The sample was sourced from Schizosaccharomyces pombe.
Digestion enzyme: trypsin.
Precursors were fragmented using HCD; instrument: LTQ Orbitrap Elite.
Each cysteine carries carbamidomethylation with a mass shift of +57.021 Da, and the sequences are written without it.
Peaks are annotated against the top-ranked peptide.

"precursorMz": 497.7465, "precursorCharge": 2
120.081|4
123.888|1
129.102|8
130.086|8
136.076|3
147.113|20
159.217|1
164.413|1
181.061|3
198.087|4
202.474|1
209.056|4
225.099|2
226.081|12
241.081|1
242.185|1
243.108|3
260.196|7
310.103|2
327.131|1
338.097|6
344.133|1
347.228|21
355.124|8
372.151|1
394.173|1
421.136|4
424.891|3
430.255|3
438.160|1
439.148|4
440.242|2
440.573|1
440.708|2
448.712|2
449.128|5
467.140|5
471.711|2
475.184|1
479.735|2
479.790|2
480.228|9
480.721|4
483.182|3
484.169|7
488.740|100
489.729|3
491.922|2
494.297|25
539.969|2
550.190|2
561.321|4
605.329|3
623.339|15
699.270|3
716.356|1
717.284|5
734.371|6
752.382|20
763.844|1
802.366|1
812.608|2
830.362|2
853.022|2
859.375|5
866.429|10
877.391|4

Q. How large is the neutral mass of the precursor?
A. The m/z less the proton mass (1.00728), all multiplied by 2, is 993.478 Da.

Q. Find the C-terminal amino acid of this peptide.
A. Lysine, symbol K.

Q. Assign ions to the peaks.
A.
120.081	immonium F
129.102	y1-H2O
130.086	y1-NH3
147.113	y1
225.099	b2-H2O
226.081	b2-NH3
242.185	y2-H2O
243.108	b2
260.196	y2
347.228	y3
355.124	b3-NH3
372.151	b3
483.182	b4-H2O
484.169	b4-NH3
488.740	prec-H2O++
494.297	y4
605.329	y5-H2O
623.339	y5
717.284	b6-H2O
734.371	y6-H2O
752.382	y6
830.362	b7-H2O
866.429	y7

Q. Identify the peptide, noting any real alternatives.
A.
1. QNEEFSLK (confidence 99%)

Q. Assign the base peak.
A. m/z 488.740 = prec-H2O++; the whole peptide after loss of water.

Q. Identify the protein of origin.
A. Pre-mRNA-splicing factor spp42 (spp42, O14187), residues 1227 to 1234.

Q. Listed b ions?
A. b2 and b3.

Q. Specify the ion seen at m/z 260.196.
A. The peak at m/z 260.196 is assigned to y2, which represents the last 2 residues (LK), charge 1+.